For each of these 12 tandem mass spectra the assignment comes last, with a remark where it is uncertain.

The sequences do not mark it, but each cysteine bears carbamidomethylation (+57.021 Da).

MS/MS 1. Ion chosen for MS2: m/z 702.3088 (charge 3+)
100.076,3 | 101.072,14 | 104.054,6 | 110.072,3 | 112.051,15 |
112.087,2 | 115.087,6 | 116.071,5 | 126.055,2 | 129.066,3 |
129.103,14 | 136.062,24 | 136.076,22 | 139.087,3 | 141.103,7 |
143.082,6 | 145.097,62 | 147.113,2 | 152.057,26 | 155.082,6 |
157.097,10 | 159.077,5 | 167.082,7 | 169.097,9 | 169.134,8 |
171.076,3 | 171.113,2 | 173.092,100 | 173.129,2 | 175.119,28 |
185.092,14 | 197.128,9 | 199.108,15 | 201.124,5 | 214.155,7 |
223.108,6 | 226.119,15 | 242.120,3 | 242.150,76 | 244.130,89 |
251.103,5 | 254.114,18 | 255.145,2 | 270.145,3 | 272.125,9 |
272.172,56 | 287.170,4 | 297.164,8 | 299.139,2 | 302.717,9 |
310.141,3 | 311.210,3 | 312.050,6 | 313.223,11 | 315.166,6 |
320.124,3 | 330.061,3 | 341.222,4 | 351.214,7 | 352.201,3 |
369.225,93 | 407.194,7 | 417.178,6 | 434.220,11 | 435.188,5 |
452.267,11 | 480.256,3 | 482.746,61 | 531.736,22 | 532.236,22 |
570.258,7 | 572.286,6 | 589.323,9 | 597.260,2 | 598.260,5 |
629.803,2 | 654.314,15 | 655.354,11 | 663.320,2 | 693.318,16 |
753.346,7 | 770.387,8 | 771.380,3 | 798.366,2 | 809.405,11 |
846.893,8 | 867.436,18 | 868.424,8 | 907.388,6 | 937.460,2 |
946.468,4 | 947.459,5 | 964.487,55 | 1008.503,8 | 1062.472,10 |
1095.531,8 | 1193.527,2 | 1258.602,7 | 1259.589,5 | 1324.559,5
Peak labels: y1 +R (175.12); y2 +P (272.17); y3 +P (369.23); y7 (907.39); y10^2 +SAQ (597.26); b2 +TA (173.09); b3 +A (244.13); b4 +A (315.17); y2-NH3 (255.15); y3-H2O (351.21); y3-NH3 (352.20); y4-H3PO4 (452.27); y4-H2O (532.24); y5-H3PO4 (589.32); y7-H3PO4 (809.41); y8-H3PO4 (937.46); y9-H3PO4 (1008.50); y10-H3PO4 (1095.53); y11-H3PO4 (1258.60); y11-H3PO4^2 (629.80); y14-H3PO4^2 (798.37); y15-H3PO4^2 (846.89); b2-H2O (155.08); b3-H2O (226.12); a2 (145.10); a4 (287.17); int. AA-CO (115.09); int. AP-CO (141.10); int. AA (143.08); int. PS-CO (157.10); int. SA (159.08); int. PS-H2O (167.08); int. AP (169.10); int. PS (185.09); int. SY-CO (223.11); int. SY (251.10); int. PSS-H2O (254.11); int. PSS (272.13); int. PSSY (435.19); immonium Q (101.07); immonium H (110.07); immonium R-NH3 (112.09); immonium Y (136.08)
Candidates:
1. TAAAPSSYYSAQGYHT[Phospho]PPR	0.99
Modifications: phosphorylation on T16
Elemental formula: C90H130N25O32P
Monoisotopic mass: 2103.9051 Da
Mass error: -0.3 ppm
Backbone bonds with an ion: 8 of 18

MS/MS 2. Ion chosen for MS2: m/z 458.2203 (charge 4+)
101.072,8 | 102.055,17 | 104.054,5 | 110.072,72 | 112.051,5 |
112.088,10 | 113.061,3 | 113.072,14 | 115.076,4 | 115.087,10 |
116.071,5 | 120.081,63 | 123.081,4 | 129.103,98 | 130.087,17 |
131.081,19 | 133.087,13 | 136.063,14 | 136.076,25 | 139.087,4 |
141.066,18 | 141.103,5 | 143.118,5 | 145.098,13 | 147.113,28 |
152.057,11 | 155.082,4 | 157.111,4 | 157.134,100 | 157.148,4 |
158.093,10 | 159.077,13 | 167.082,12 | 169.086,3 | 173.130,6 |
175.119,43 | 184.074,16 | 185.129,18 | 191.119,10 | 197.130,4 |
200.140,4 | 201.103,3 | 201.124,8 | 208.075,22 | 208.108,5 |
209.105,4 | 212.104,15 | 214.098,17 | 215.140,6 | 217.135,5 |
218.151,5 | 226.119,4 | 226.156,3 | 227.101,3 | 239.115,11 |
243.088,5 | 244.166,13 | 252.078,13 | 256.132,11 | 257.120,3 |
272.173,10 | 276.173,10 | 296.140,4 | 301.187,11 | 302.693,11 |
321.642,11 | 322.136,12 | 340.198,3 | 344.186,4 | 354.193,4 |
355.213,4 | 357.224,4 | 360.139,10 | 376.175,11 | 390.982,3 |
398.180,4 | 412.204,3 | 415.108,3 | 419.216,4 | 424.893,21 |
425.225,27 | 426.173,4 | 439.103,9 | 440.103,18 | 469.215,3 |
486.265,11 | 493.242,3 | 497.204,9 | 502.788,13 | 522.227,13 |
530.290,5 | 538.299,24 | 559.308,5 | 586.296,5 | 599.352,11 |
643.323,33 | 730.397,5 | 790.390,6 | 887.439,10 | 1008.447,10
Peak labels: y1 +K (147.11); y2 +A (218.15); y3 +H (355.21); y6 +GSS (586.30); y7 +G (643.32); y8 +F (790.39); y9 +P (887.44); b2 +AL (185.13); y1-H2O (129.10); y1-NH3 (130.09); y2-H2O (200.14); y2-NH3 (201.12); y5-H2O^2 (256.13); a2 (157.13); immonium H (110.07); immonium F (120.08)
Candidates:
1. ALGTAFKSS[Phospho]PFGGSSHAK	0.45
2. ALGTAFKS[Phospho]SPFGGSSHAK	0.20
3. ALGT[Phospho]AFKSSPFGGSSHAK	0.20

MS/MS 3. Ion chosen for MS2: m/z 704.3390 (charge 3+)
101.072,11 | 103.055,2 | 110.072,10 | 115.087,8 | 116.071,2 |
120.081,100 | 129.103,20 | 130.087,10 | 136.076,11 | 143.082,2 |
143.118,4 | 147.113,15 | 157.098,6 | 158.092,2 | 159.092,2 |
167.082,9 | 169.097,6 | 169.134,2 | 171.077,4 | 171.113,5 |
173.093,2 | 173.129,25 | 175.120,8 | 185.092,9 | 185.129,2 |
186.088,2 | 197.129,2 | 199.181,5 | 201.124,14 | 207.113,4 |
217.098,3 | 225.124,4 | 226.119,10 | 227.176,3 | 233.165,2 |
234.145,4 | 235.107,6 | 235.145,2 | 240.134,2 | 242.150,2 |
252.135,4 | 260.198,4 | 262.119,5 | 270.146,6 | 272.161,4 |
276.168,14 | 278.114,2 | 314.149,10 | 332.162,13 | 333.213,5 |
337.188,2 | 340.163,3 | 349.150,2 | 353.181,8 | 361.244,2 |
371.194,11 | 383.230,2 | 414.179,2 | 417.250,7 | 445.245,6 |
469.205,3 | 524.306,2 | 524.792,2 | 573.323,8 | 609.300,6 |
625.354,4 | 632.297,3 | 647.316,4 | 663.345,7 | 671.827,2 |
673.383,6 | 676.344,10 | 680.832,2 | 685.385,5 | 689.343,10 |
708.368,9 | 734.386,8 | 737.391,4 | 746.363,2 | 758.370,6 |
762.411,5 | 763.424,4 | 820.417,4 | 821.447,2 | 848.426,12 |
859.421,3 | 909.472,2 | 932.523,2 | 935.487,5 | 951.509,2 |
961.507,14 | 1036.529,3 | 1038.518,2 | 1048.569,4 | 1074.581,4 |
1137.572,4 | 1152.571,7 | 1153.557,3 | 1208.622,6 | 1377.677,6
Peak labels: y1 +K (147.11); y2 +I (260.20); y3 +T (361.24); y4 +Y (524.31); y5 +T (625.35); y6 +H (762.41); y7 +F (909.47); y8 +E (1038.52); y9 +N (1152.57); y11 +PQ (1377.68); y11^2 (689.34); y12^2 +N (746.36); b3 +GGF (262.12); b4 +S (349.15); y1-H2O (129.10); y1-NH3 (130.09); y10-NH3^2 (632.30); y11-NH3^2 (680.83); int. TVA (272.16); int. NPQ (340.16); int. EFH (414.18); int. PQNE (469.21); immonium Q (101.07); immonium H (110.07); immonium F (120.08); immonium Y (136.08)
Candidates:
1. GGFSTVANPQNEFHTYTIK	0.90
Modifications: none
Elemental formula: C95H139N25O30
Monoisotopic mass: 2110.0120 Da
Mass error: -7.9 ppm
Backbone bonds with an ion: 13 of 18

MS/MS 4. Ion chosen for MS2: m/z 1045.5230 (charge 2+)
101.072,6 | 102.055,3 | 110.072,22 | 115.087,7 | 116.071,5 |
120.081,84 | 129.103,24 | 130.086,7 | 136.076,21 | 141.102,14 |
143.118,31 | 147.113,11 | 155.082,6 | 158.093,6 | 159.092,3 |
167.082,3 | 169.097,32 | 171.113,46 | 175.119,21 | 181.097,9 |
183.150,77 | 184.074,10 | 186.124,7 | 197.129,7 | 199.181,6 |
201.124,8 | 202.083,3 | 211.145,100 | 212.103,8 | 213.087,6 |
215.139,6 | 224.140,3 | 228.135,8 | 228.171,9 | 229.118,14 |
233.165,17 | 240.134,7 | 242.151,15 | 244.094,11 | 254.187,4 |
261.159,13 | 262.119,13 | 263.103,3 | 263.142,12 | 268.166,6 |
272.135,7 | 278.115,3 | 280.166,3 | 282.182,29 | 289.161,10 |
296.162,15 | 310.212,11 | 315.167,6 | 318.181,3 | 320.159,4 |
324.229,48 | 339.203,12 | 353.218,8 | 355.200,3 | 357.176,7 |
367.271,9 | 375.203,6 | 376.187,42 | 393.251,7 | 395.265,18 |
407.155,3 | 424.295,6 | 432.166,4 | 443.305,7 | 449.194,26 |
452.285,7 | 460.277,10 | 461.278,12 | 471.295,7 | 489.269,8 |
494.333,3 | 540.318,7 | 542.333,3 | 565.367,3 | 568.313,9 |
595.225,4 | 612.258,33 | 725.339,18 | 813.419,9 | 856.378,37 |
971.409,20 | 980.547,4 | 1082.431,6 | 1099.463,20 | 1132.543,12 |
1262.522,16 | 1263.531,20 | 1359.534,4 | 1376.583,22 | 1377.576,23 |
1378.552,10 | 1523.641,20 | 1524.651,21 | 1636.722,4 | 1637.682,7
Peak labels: y1 +K (147.11); y7 (813.42); y10 +GFD (1132.54); b2 +LD (229.12); b3 +F (376.19); b4 +I (489.27); y1-H2O (129.10); y1-NH3 (130.09); a2 (201.12); a4 (461.28); immonium E (102.06); immonium F (120.08); immonium Y (136.08)
Candidates:
1. LDFIINELGFDGGFNYKK	0.90
Modifications: none
Elemental formula: C99H144N22O28
Monoisotopic mass: 2089.0520 Da
Mass error: -9.8 ppm
Backbone bonds with an ion: 6 of 17

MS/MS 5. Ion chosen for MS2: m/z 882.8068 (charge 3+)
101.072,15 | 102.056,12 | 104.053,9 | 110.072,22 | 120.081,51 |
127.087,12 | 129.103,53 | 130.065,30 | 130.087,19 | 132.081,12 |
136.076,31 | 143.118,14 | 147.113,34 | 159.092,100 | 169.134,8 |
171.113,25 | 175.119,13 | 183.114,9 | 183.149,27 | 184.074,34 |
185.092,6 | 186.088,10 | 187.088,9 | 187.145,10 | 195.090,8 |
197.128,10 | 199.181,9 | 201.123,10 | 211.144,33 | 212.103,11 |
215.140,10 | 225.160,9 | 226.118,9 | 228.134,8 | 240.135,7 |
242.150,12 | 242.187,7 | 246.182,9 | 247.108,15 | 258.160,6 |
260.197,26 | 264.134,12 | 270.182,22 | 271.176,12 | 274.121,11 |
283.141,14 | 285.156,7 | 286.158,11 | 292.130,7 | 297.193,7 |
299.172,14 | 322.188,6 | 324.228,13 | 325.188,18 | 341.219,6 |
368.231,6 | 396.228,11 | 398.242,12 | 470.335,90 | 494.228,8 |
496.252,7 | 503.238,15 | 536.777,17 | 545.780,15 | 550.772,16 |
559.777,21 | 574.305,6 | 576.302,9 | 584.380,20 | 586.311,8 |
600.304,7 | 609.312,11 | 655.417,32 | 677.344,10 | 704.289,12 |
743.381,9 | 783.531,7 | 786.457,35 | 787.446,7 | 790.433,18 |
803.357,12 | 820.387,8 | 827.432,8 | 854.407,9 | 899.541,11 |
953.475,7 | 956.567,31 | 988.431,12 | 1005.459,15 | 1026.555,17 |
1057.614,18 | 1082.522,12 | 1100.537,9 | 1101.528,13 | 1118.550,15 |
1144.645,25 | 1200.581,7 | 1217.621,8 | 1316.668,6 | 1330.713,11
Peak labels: y1 +K (147.11); y2 +I (260.20); y3^2 +L (187.15); y4 +P (470.34); y5 +N (584.38); y6 +A (655.42); y7 +M (786.46); y8 +L (899.54); y9 +G (956.57); y10 +T (1057.61); y11 +S (1144.65); y12 +W (1330.71); b2 +QY (292.13); b7 (820.39); b10 +GAG (1005.46); b10^2 (503.24); b11 +L (1118.55); b11^2 (559.78); b12 +V (1217.62); b12^2 (609.31); y1-H2O (129.10); y1-NH3 (130.09); y2-H2O (242.19); b2-H2O (274.12); b6-NH3 (704.29); b7-NH3 (803.36); b10-NH3 (988.43); b10-H2O^2 (494.23); b11-H2O (1100.54); b11-NH3 (1101.53); b11-H2O^2 (550.77); b12-NH3 (1200.58); b12-H2O^2 (600.30); b14-NH3^2 (743.38); a1 (101.07); a2 (264.13); int. GL-CO (143.12); int. GL (171.11); int. PL-CO (183.15); int. AN (186.09); int. PL (211.14); int. NP (212.10); int. VGA (228.13); int. AGL (242.15); int. VW-CO (258.16); int. GLV (270.18); int. ANP (283.14); int. VGAG (285.16); int. VW (286.16); int. GAGL (299.17); int. PLI (324.23); int. NPL (325.19); int. AGLV (341.22); int. ANPL (396.23); immonium E (102.06); immonium M (104.05); immonium Y (136.08); immonium W (159.09)
Candidates:
1. QYGDKEVGAGLVVWSTGLMANPLIK	0.99
Modifications: none
Elemental formula: C120H192N30O35S
Monoisotopic mass: 2645.3887 Da
Mass error: +3.7 ppm
Backbone bonds with an ion: 17 of 24

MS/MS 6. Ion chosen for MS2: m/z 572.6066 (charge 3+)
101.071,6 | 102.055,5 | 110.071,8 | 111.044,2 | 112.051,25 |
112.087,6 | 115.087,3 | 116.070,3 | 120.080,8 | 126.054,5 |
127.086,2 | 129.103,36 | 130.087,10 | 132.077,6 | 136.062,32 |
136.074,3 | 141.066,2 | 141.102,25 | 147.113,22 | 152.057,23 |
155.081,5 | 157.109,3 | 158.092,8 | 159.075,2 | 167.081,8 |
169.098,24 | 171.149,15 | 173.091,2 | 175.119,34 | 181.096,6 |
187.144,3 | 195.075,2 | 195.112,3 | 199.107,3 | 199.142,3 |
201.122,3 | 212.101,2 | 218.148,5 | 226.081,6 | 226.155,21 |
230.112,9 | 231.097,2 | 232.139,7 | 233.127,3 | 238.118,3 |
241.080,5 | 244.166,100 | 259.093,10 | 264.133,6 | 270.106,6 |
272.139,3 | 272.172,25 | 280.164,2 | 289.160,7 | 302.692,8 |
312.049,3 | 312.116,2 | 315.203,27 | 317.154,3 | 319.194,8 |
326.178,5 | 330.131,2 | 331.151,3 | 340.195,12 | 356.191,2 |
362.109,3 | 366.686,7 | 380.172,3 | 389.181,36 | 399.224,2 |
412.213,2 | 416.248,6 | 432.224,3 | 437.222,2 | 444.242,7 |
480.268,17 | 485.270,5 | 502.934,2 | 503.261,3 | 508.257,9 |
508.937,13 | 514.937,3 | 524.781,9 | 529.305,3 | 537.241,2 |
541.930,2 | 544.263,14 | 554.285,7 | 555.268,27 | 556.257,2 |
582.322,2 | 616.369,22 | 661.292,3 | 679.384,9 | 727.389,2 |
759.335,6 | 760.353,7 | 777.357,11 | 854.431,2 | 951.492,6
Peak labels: y1 +K (147.11); y2 +A (218.15); y3 +T (319.19); y6 +PTV (616.37); y1-H2O (129.10); y1-NH3 (130.09); y2-NH3 (201.12); y7-NH3 (727.39); b2-NH3 (199.11); b7-H3PO4 (661.29); b7-H3PO4^2 (331.15); b8-H3PO4 (760.35); immonium Q (101.07)
Candidates:
1. KSSTMS[Phospho]GVNQPTVTAK	0.50
2. KSS[Phospho]TMSGVNQPTVTAK	0.15
3. KSST[Phospho]MSGVNQPTVTAK	0.15

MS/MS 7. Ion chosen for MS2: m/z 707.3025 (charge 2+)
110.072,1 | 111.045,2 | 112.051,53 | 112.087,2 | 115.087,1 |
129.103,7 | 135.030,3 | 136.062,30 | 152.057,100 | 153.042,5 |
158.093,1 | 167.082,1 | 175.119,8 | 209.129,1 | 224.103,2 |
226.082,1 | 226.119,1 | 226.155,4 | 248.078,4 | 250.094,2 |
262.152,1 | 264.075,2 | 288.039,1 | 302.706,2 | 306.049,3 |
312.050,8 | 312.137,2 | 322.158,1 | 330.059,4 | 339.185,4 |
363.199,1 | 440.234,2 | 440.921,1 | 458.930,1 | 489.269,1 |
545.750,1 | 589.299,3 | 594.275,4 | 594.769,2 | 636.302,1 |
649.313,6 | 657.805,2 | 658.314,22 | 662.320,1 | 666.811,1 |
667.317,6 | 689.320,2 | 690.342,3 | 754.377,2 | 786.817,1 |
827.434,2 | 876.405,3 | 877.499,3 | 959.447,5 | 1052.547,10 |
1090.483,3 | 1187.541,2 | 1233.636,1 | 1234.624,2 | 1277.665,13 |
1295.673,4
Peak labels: y1 +R (175.12); y2 +S (262.15); y3 +T (363.20); y5 +PE (589.30); y6 +T (690.34); y8 +GE (876.41); b2 +KP (226.16); y1-NH3 (158.09); y9-H3PO4 (959.45); y10-H3PO4 (1090.48); y10-H3PO4^2 (545.75); y11-H3PO4 (1187.54); y11-H3PO4^2 (594.28); b2-NH3 (209.13); b3-H2O (339.19); b4-H3PO4 (440.23); parent-H3PO4^2 (658.31); immonium R-NH3 (112.09)
Candidates:
1. KPMT[Phospho]GETPETSR	0.90
Modifications: phosphorylation on T4
Elemental formula: C54H93N16O24PS
Monoisotopic mass: 1412.6007 Da
Mass error: -7.2 ppm
Backbone bonds with an ion: 7 of 11

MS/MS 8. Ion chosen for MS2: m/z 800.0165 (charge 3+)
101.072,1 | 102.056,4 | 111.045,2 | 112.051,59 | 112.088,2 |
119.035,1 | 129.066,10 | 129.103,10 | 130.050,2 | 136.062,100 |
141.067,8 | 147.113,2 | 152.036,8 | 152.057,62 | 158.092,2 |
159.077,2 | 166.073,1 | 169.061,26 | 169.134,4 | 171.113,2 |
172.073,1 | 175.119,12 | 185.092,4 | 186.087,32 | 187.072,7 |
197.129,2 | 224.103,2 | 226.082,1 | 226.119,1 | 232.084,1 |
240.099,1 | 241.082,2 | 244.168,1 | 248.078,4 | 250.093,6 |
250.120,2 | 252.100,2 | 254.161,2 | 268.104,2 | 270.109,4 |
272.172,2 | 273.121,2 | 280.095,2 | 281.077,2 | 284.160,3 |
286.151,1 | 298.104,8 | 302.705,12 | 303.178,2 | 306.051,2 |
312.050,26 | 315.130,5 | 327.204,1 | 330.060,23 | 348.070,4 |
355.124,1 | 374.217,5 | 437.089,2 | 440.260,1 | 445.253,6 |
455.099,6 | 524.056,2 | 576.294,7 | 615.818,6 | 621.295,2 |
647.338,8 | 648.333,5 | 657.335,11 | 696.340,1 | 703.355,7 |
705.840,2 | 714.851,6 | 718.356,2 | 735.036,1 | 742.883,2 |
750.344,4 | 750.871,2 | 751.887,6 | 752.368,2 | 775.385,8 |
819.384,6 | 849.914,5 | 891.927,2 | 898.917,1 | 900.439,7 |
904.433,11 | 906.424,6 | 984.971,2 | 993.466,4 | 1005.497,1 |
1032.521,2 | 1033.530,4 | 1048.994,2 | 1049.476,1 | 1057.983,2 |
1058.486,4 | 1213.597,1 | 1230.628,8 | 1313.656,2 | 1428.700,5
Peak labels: y1 +R (175.12); y2 +Q (303.18); y3 +A (374.22); y4 +A (445.25); y5 +M (576.29); y6 +A (647.34); y7 +Q (775.39); y8 +E (904.43); y9 +K (1032.52); y11 +PT (1230.63); y11^2 (615.82); b2 +GQ (186.09); b3 +E (315.13); y2-NH3 (286.15); y11-NH3 (1213.60); y12-H3PO4 (1313.66); y12-H3PO4^2 (657.34); y13-H3PO4 (1428.70); y13-H3PO4^2 (714.85); y16-H3PO4^2 (849.91); y17-H3PO4^2 (900.44); y19-H3PO4^2 (993.47); y20-H3PO4^2 (1057.98); b2-NH3 (169.06); b3-NH3 (298.10); b4-NH3 (355.12); a2 (158.09); int. TGN (273.12); int. PTK (327.20); immonium Q (101.07); immonium E (102.06); immonium R-NH3 (112.09); y20-H3PO4^2 isotope (1058.49)
Candidates:
1. GQEGETGNVDT[Phospho]PTKEQAMAAQR	0.99
Modifications: phosphorylation on T11
Elemental formula: C92H153N30O41PS
Monoisotopic mass: 2397.0268 Da
Mass error: +0.4 ppm
Backbone bonds with an ion: 12 of 21

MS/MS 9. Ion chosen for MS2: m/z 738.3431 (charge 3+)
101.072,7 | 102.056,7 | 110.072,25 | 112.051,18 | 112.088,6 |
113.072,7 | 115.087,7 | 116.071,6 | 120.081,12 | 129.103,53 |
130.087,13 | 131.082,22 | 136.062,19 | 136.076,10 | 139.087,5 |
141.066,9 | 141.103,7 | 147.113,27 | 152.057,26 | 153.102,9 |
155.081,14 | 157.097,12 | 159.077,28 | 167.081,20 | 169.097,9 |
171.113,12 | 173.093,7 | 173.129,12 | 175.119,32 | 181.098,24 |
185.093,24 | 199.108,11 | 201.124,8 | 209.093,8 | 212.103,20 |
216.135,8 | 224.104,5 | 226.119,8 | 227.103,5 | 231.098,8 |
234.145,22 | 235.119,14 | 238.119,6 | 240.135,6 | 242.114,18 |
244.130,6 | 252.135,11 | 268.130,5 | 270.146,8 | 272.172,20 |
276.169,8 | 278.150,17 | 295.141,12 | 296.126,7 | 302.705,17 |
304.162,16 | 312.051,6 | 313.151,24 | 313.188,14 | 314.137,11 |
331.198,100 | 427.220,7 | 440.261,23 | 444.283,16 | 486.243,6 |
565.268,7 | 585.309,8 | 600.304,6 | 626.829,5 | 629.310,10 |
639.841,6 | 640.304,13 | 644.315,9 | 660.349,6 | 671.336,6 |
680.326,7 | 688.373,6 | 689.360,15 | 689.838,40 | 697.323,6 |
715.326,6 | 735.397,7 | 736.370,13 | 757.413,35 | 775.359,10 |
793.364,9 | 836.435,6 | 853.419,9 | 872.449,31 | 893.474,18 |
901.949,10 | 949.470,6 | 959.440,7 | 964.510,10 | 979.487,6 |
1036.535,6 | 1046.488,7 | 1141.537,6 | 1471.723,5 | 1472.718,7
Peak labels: y1 +K (147.11); y2 +S (234.15); y3 +P (331.20); y4 +I (444.28); y6 +SE (660.35); y7 +P (757.41); y8 +D (872.45); y14 (1471.72); y14^2 (736.37); y16^2 +PH (853.42); y17^2 +P (901.95); b2 +AS (159.08); y1-H2O (129.10); y1-NH3 (130.09); y2-H2O (216.14); y3-H2O (313.19); y3-H2O^2 (157.10); b2-H2O (141.07); b3-H2O (212.10); b4-H3PO4 (313.15); b7-H3PO4 (644.32); a2 (131.08); int. PGS-H2O (224.10); int. PGS (242.11); int. PSE-H2O (296.13); int. PSE (314.14); int. PSEI (427.22); int. PPHPG (486.24); int. PGSTEK (600.30); immonium E (102.06); immonium H (110.07); y14 isotope (1472.72)
Candidates:
1. ASAT[Phospho]PPHPGSTEKDPSEIPSK	0.90
2. AS[Phospho]ATPPHPGSTEKDPSEIPSK	0.05
Modifications: phosphorylation on T4
Elemental formula: C91H146N25O37P
Monoisotopic mass: 2212.0049 Da
Mass error: +1.2 ppm
Backbone bonds with an ion: 11 of 20

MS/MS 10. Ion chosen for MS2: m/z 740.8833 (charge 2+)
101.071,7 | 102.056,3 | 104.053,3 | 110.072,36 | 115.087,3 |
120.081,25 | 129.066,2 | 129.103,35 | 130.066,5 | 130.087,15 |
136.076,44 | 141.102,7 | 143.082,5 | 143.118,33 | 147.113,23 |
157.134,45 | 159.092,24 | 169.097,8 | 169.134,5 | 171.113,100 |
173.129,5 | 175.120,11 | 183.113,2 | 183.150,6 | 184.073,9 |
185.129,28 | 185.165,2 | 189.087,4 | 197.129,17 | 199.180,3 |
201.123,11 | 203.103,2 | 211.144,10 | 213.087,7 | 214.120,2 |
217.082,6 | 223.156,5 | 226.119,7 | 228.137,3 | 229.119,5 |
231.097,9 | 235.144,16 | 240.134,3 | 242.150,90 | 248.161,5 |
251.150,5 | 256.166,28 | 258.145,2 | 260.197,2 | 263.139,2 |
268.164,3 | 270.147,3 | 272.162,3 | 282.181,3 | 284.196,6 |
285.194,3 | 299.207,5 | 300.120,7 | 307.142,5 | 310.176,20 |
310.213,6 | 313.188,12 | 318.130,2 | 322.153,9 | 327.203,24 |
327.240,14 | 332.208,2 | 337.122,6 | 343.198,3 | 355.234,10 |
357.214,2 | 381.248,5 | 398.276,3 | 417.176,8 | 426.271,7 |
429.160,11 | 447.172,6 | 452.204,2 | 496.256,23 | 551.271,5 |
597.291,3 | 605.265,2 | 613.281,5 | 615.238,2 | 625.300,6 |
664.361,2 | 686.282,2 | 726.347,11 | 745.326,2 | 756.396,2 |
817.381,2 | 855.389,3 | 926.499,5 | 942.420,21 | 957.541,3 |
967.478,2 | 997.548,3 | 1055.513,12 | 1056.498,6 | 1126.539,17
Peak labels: y1 +K (147.11); y2 +Y (310.18); y3 +W (496.26); y4 +E (625.30); y5 +T (726.35); y6 +E (855.39); y7 +S (942.42); y8 +L (1055.51); y9 +A (1126.54); b2 +VA (171.11); b3 +A (242.15); b4 +I (355.23); b5 +A (426.27); y1-H2O (129.10); y1-NH3 (130.09); a2 (143.12); a4 (327.24); a5 (398.28); int. AA-CO (115.09); int. AA (143.08); int. AI-CO (157.13); int. LS-CO (173.13); int. LS-H2O (183.11); int. AI (185.13); int. SE-CO (189.09); int. LS (201.12); int. ET-CO (203.10); int. ET-H2O (213.09); int. SE (217.08); int. ET (231.10); int. AAI (256.17); int. ALS (272.16); int. SET-H2O (300.12); int. SET (318.13); int. AAIA (327.20); int. TEW (417.18); int. SETE (447.17); immonium E (102.06); immonium Y (136.08); immonium W (159.09)
Candidates:
1. VAAIALSETEWYK	0.90
Modifications: none
Elemental formula: C69H105N15O21
Monoisotopic mass: 1479.7609 Da
Mass error: -6.0 ppm
Backbone bonds with an ion: 11 of 12

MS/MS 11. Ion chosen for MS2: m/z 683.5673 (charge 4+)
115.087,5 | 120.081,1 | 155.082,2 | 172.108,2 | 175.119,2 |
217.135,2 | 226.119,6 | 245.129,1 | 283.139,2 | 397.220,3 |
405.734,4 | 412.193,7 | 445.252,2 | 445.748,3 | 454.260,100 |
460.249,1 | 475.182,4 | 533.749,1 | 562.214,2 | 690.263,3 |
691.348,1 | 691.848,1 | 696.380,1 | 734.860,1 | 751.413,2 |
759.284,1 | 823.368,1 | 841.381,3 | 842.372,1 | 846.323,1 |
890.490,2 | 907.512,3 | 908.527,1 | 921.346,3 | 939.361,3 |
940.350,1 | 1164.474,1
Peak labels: y1 +R (175.12); y4 +PTS (460.25); y7^2 +PPR (405.73); y8 +P (907.51); y8^2 (454.26); y12^2 (691.35); y13^2 +S (734.86); b9 (939.36); b11 +PQ (1164.47); y2-NH3 (245.13); y6-NH3 (696.38); y7-NH3^2 (397.22); y8-NH3 (890.49); y8-H2O^2 (445.25); y8-NH3^2 (445.75); b4-H3PO4 (412.19); b6-H2O (690.26); b9-H3PO4 (841.38); b9-H2O (921.35); b11-H3PO4^2 (533.75); int. GP (155.08); int. PQ (226.12); int. GPQ (283.14); int. PFDD (475.18); immonium F (120.08); y12^2 isotope (691.85)
Candidates:
1. DRAS[Phospho]PTSSGPQVSPFDDPPPRPTSR	0.85
Modifications: phosphorylation on S4
Elemental formula: C112H176N35O43P
Monoisotopic mass: 2730.2399 Da
Mass error: +0.1 ppm
Backbone bonds with an ion: 8 of 24

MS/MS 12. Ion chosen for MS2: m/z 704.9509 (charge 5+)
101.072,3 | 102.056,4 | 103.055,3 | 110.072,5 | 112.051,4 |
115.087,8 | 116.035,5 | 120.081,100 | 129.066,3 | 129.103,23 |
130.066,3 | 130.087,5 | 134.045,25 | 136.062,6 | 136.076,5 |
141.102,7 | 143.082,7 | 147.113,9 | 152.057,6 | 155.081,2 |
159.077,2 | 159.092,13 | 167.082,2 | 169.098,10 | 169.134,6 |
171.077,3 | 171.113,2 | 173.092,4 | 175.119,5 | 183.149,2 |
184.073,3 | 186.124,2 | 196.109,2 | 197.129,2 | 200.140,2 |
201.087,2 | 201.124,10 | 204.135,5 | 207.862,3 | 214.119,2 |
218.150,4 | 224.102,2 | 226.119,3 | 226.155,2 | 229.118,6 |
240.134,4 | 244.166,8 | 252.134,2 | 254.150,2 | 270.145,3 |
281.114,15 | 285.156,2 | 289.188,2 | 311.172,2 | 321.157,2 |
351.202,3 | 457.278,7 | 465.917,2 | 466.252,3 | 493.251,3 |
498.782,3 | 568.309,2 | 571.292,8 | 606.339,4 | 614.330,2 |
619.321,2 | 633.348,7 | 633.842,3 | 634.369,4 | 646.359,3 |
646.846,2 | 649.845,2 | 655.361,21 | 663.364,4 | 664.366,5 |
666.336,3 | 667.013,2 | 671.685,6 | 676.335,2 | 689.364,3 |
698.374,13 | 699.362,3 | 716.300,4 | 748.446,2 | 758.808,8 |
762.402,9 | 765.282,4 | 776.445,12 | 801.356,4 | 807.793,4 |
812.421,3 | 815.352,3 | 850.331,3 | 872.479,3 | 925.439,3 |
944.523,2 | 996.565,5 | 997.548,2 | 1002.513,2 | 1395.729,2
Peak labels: y1 +K (147.11); y2 +A (218.15); y3 +A (289.19); y5 +PA (457.28); y9 (996.57); y9^2 (498.78); y12^2 +SGS (614.33); y13^2 +A (649.85); y14 +P (1395.73); y14^2 (698.37); y14^3 (465.92); y16^2 +GA (762.40); b2 +AA (143.08); b3 +A (214.12); b4 +A (285.16); b6 +AH (493.25); b7 +I (606.34); b8 +G (663.36); b9 +L (776.45); b11 +PA (944.52); y1-H2O (129.10); y1-NH3 (130.09); y2-H2O (200.14); y2-NH3 (201.12); y6-NH3 (568.31); y14-H2O^2 (689.36); y22-H3PO4^2 (1002.51); b3-H2O (196.11); a2 (115.09); a3 (186.12); a9 (748.45); int. GAP (226.12); int. APA (240.13); int. PAT-H2O (252.13); int. PVG (254.15); int. PAT (270.15); int. PAAA (311.17); immonium Q (101.07); immonium H (110.07); immonium W (159.09); y14^3 isotope (466.25)
Candidates:
1. AAAAAHIGLPATSTWGTGS[Phospho]PVGAPASGSPWKQPAAAK	0.80
2. AAAAAHIGLPATSTWGT[Phospho]GSPVGAPASGSPWKQPAAAK	0.10

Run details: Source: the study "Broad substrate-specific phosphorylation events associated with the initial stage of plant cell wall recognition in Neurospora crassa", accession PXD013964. The sample under study is from Neurospora crassa. The proteins underwent trypsin digestion. Note that the instrument was Q Exactive.